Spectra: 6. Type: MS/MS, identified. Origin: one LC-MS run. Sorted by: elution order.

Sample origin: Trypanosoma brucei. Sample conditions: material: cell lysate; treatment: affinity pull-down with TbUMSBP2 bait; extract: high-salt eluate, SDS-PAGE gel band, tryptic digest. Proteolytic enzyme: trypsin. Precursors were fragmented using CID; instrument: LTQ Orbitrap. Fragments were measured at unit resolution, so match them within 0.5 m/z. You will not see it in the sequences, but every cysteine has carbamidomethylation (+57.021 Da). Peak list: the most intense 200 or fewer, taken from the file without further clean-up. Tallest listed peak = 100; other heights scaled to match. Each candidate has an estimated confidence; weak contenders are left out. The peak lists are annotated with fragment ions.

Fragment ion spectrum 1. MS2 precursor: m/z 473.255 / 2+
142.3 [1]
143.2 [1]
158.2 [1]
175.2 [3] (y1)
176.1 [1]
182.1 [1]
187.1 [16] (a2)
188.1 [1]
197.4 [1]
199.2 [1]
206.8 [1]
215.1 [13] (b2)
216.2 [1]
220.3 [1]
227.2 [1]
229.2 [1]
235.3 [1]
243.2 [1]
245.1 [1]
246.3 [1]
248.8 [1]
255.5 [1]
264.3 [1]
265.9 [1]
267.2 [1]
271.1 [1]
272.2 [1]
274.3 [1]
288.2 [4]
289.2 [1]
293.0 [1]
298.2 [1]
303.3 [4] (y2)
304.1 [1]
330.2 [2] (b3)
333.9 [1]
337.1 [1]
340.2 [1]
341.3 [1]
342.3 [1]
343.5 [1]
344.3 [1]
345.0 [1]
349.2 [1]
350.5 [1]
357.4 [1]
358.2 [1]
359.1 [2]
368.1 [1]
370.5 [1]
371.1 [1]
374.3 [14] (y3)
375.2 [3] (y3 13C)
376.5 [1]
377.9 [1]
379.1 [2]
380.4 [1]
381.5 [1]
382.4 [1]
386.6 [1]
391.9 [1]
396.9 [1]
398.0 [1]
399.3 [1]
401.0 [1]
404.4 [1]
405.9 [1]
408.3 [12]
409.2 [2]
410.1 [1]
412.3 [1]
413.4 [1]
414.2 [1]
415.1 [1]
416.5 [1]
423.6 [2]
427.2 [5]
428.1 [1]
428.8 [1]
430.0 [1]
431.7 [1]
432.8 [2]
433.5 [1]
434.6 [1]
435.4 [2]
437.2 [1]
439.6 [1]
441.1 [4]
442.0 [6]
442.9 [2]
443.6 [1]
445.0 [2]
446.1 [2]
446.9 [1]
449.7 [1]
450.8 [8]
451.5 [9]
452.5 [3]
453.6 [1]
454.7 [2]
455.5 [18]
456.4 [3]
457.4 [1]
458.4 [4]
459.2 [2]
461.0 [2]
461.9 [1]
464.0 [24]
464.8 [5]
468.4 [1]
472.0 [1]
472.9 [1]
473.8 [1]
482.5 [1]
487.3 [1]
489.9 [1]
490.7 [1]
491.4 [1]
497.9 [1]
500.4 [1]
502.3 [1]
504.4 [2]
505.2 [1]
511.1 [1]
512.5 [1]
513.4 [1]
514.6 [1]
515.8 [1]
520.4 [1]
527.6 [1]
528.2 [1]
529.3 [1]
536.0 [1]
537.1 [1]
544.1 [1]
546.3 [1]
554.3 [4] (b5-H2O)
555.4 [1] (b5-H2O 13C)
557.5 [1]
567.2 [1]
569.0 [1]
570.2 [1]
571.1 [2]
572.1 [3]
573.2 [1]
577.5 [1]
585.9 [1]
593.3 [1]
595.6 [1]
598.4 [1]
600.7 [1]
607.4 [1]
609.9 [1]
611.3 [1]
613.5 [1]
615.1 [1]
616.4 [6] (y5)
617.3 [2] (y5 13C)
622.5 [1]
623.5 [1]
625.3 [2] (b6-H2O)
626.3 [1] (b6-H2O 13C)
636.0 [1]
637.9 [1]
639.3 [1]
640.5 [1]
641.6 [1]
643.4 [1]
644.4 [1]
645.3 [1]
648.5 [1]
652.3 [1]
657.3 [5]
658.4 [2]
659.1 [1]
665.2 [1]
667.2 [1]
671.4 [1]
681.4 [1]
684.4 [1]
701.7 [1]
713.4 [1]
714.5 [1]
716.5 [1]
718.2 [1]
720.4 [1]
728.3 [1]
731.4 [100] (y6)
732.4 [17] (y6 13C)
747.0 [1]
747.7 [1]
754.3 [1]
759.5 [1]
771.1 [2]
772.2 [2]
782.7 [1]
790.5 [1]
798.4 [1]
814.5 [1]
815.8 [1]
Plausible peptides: {"TIDEIAQR": "99%"}
Modified residues: none
Order taken from the database: T1-I2, E4-I5

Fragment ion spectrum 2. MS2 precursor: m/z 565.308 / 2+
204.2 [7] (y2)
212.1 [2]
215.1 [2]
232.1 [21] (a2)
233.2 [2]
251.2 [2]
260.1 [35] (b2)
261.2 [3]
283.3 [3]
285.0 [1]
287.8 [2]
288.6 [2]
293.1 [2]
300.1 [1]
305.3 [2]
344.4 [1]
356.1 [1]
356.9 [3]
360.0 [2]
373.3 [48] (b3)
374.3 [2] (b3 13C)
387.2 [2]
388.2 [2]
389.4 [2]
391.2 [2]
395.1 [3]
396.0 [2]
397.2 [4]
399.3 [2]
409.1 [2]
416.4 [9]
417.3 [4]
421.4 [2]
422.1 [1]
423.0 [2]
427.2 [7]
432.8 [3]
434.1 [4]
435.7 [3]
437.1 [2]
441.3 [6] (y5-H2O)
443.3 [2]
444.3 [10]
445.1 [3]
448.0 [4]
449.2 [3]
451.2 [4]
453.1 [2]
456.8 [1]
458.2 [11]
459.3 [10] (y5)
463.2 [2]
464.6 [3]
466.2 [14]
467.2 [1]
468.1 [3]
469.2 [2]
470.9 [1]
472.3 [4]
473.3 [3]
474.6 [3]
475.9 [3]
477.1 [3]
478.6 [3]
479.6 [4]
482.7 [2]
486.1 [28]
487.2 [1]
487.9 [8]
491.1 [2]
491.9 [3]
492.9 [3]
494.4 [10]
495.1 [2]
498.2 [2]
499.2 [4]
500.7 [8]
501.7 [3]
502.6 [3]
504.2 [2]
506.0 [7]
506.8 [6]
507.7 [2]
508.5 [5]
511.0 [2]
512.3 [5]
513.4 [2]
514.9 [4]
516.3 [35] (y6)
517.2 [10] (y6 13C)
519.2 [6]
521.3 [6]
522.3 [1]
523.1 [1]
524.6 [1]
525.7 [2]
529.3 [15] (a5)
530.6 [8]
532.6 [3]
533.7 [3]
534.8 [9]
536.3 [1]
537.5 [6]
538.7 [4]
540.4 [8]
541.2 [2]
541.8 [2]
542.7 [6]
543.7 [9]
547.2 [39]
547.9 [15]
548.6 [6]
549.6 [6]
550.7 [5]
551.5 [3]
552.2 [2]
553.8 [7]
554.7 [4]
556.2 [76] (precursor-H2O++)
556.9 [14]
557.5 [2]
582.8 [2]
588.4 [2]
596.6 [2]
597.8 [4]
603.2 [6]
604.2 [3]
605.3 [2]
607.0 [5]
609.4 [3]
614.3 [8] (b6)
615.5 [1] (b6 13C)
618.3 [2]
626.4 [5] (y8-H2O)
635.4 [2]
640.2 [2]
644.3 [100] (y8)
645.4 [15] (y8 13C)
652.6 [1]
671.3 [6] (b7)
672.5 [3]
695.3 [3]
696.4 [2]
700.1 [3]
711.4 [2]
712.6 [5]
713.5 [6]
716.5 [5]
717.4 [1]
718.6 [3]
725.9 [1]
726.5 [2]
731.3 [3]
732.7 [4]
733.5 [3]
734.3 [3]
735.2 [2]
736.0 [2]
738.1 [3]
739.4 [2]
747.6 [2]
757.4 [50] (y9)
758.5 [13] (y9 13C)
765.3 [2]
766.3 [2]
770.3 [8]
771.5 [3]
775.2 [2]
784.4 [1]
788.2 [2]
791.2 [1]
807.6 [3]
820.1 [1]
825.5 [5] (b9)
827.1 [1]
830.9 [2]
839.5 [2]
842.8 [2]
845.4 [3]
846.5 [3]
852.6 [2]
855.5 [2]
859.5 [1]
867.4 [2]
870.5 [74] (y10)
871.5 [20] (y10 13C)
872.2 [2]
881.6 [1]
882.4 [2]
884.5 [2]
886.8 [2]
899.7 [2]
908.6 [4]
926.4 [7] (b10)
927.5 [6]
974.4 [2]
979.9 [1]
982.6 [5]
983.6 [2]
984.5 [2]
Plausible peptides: {"CVLLAGGPGTGK": "99%"}
Modified residues: only the fixed ones
Order taken from the database: C1-V2, A5-G6, P8-G9, G11-K12

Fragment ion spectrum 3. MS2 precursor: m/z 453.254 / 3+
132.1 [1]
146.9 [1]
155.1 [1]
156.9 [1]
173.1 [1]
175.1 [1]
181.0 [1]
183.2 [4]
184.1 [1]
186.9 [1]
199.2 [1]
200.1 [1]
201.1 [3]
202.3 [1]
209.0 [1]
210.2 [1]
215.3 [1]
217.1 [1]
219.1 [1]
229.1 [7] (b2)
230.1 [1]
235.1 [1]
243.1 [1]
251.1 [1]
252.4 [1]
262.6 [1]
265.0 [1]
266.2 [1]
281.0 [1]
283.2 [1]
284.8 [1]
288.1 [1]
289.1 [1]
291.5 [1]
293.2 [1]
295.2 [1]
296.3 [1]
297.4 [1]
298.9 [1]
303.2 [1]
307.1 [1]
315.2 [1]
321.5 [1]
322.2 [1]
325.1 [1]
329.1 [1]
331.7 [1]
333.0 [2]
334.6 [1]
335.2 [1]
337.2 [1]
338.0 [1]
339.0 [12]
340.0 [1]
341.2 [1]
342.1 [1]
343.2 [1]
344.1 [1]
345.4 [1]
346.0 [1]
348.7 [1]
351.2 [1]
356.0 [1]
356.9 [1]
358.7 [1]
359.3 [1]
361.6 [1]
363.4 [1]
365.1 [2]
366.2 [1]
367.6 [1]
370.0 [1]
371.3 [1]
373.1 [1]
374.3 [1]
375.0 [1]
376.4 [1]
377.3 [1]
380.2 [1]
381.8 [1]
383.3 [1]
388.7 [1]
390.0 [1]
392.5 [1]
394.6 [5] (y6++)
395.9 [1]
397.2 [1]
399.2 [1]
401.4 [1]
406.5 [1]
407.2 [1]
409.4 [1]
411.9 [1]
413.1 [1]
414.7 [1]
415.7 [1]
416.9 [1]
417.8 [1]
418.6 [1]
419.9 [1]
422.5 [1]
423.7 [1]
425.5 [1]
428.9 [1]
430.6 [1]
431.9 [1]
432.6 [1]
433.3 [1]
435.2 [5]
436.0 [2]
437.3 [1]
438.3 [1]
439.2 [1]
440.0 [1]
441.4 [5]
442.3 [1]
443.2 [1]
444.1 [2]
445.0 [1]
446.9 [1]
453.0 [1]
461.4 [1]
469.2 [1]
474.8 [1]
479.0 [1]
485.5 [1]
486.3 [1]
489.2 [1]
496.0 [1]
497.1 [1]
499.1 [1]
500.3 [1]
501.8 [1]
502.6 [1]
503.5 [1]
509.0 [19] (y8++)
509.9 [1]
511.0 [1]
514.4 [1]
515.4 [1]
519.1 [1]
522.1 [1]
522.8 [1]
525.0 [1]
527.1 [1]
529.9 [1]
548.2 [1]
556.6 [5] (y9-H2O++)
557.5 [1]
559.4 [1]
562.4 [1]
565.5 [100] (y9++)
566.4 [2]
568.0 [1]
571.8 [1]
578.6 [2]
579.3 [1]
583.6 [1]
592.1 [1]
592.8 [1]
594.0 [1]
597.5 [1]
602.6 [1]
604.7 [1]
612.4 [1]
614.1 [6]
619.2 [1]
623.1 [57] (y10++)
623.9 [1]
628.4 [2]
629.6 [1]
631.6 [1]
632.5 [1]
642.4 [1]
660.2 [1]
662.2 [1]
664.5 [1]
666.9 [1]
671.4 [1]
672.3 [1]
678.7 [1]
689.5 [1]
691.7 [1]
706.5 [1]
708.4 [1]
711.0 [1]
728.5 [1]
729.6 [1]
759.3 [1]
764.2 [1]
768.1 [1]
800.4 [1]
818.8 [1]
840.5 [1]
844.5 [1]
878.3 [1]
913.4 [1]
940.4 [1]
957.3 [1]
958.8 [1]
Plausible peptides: {"IDINDRETLIR": "99%"}
Modified residues: none
Order taken from the database: N4-D5, R6-R11

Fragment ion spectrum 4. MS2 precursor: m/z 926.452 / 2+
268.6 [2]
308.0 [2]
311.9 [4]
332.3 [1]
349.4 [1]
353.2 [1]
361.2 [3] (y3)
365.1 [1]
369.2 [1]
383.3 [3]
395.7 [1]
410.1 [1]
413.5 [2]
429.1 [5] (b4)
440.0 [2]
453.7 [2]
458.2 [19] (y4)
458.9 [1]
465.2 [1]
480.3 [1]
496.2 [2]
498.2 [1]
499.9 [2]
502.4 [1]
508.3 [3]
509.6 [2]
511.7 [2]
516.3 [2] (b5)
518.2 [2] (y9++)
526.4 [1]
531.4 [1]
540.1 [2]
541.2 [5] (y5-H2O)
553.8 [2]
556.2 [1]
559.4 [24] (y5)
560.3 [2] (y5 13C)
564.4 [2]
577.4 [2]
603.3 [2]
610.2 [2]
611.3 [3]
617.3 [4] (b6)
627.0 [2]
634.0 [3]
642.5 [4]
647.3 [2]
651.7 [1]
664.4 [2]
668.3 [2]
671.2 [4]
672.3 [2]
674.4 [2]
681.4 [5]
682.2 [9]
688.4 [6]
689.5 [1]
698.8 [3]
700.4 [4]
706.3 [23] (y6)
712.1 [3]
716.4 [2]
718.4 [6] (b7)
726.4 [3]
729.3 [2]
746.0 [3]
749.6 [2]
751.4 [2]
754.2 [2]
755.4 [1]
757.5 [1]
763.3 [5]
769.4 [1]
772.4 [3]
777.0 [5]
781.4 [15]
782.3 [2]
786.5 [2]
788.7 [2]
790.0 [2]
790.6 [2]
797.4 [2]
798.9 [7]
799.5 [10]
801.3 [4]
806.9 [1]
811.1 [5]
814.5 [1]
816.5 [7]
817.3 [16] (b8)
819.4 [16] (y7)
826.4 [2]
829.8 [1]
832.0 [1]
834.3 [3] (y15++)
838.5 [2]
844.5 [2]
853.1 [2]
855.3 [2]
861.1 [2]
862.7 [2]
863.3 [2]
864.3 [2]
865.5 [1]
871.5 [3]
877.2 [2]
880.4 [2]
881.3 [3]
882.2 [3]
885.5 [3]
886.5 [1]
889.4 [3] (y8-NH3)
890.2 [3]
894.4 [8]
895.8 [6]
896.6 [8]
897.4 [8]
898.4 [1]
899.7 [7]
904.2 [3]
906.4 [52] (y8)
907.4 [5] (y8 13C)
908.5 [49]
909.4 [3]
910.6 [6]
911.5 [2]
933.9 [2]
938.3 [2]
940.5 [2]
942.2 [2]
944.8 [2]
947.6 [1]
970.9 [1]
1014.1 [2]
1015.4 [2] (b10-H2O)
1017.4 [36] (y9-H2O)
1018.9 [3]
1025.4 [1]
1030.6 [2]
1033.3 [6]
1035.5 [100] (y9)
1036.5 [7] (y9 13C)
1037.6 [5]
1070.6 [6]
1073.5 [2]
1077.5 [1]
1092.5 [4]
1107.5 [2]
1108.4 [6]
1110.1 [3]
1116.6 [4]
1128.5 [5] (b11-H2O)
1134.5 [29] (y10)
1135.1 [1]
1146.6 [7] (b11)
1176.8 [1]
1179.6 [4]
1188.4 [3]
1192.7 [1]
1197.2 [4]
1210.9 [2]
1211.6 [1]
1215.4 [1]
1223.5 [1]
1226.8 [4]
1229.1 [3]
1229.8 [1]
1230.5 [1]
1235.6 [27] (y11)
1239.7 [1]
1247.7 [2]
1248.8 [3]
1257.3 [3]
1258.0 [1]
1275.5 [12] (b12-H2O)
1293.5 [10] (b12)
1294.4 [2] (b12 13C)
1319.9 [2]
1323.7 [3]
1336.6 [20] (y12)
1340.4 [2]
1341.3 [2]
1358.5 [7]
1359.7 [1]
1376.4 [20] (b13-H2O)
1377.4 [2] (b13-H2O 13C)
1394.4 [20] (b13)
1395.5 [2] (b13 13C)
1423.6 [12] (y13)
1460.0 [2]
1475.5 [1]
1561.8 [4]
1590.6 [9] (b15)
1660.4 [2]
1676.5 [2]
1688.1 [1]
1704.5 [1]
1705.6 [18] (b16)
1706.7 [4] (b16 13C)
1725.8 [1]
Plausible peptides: {"LADESTTVESLM(+15.99)TPVDK": "99%"}
Modified residues: oxidation on M12
Order taken from the database: L1-A2, D3-E4

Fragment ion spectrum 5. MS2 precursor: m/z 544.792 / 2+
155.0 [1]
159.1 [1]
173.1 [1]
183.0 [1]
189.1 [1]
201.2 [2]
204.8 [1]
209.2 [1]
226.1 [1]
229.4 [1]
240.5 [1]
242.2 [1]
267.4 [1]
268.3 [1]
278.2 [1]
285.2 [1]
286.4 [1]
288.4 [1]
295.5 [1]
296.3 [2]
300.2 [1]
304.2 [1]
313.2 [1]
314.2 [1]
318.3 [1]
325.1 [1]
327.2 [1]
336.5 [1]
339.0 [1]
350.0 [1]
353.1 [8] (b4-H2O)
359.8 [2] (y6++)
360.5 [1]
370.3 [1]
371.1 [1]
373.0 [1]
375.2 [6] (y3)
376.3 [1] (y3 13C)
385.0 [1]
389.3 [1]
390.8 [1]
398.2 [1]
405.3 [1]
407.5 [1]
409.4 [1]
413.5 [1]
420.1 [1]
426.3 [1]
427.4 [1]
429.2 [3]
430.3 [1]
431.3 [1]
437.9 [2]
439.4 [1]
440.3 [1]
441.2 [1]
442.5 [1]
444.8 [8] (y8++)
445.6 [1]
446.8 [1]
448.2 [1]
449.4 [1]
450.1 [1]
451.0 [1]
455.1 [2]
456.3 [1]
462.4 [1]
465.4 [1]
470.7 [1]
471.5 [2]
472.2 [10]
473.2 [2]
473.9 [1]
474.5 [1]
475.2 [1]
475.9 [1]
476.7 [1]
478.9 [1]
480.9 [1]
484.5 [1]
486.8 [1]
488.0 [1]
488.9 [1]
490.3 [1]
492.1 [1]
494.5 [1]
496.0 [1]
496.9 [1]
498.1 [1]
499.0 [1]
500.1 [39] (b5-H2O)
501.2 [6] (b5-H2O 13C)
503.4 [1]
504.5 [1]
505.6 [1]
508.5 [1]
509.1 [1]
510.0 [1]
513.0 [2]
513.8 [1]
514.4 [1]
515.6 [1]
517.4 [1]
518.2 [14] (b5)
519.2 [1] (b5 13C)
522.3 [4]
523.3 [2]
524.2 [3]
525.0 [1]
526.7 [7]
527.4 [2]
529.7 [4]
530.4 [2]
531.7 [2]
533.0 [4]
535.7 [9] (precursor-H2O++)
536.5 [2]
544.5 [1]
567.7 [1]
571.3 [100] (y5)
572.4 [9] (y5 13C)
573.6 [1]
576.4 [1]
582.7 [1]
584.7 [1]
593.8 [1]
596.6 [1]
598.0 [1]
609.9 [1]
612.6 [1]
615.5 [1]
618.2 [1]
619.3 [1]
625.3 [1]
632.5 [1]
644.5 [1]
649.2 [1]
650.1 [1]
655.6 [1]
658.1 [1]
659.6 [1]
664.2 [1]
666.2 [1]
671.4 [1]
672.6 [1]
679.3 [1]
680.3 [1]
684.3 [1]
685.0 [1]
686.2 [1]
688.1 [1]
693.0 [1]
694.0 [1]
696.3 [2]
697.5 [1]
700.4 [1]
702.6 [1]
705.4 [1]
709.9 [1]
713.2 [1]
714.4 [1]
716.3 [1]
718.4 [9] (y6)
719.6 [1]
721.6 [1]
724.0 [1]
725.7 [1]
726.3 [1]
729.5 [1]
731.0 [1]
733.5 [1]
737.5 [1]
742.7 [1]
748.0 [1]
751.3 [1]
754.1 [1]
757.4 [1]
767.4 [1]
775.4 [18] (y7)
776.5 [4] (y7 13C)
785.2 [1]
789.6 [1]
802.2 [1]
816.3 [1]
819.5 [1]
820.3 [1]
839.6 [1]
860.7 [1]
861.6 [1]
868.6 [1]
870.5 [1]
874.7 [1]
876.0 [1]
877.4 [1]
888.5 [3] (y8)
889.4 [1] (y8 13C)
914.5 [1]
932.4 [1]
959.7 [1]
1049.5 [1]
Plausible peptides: {"EALGFPVAER": "99%"}
Modified residues: none
Order taken from the database: E1-A2, P6-V7, A8-R10

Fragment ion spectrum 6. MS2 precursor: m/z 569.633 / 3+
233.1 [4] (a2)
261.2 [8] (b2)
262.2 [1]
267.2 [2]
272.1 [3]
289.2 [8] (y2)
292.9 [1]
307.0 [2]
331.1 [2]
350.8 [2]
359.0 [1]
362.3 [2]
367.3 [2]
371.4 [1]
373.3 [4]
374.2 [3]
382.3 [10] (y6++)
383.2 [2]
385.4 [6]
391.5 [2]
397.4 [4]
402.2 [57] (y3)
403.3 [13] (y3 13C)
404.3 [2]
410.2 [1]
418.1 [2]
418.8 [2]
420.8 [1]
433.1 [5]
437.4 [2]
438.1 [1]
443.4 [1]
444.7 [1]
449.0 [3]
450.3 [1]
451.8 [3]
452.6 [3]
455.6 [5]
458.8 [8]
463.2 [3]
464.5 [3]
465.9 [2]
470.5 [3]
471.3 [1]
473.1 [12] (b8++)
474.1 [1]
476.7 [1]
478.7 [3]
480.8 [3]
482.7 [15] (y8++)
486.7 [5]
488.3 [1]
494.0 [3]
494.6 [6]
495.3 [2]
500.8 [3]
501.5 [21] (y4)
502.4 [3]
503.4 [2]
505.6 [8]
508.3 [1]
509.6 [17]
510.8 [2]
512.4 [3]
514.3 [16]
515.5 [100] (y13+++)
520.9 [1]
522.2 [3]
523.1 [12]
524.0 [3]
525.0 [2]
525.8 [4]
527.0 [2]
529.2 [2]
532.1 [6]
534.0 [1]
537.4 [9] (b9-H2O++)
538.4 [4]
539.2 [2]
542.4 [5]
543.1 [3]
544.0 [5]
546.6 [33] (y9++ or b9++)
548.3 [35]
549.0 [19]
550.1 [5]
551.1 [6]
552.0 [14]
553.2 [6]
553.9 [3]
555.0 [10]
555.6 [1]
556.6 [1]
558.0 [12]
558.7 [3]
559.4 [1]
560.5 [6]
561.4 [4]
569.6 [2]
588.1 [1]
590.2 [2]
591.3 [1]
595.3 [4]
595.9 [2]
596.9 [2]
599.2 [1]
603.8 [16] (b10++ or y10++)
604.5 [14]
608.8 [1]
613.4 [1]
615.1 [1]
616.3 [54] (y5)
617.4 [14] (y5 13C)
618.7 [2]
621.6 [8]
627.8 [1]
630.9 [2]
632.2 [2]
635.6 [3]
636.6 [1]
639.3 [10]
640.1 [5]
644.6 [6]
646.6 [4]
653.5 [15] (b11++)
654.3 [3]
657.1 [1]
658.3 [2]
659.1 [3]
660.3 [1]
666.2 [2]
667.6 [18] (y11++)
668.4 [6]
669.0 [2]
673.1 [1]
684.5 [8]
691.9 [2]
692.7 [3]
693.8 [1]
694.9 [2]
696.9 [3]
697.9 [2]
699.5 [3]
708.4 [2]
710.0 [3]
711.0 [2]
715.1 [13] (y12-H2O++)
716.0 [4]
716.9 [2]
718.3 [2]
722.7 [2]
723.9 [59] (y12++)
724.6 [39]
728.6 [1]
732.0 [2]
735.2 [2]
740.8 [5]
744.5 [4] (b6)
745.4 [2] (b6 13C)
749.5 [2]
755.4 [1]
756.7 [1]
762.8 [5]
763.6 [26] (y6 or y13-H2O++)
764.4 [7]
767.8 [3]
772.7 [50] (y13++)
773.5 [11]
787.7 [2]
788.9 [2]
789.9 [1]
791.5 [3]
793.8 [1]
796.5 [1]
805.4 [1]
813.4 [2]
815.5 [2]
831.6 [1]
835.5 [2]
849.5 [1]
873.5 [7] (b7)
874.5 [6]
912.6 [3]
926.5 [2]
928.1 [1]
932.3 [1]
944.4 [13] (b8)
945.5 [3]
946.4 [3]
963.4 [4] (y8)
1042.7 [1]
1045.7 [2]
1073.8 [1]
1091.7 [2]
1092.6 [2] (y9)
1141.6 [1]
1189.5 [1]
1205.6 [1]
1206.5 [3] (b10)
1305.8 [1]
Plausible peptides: {"YPIKLEEAM(+15.99)DVLNR": "99%"}
Modified residues: oxidation on M9
Order taken from the database: K4-L5, N13-R14